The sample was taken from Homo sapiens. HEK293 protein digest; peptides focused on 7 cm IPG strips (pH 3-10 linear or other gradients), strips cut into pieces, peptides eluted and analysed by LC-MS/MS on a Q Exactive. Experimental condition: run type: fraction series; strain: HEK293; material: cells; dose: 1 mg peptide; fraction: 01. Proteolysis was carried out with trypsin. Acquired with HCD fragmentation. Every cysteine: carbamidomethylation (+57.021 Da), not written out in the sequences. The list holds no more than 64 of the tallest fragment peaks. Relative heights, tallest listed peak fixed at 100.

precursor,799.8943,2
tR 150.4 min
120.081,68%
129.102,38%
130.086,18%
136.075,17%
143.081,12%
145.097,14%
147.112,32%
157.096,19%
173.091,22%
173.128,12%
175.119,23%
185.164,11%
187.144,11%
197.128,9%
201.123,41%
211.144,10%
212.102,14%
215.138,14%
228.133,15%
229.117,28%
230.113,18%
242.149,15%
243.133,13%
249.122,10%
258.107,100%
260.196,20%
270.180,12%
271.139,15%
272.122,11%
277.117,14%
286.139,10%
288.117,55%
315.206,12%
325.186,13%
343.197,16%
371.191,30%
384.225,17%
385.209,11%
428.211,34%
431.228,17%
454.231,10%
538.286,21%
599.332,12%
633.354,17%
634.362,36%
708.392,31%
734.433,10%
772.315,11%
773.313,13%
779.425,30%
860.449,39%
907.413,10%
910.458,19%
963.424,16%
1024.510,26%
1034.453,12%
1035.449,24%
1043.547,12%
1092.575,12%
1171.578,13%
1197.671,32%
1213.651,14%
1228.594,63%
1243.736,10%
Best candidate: (carb)-DVIGFNMAGLDYLK
Confidence: 99%
Modified residues: carbamylation on the N-terminus; Precursor mass error: -4.4 ppm; Share of listed intensity explained: 53%; Bond coverage: 10 of 13; Species: Homo sapiens; Measured neutral mass: 1597.774 Da
Ion assignments: imm F 120.081; y1-H2O 129.102; y1-NH3 130.086; imm Y 136.075; y1 147.112; int(LD-CO) 201.123; int(LD) 229.117; a2 230.113; int(AGL) 242.149; b2 258.107; y2 260.196; int(VIG) 270.180; int(GLD) 286.139; a3 343.197; b3 371.191; b4 428.211; y4 538.286; y5-H2O 633.354; y6 708.392; y7 779.425; y8 910.458; y9 1024.510; y10 1171.578; y11 1228.594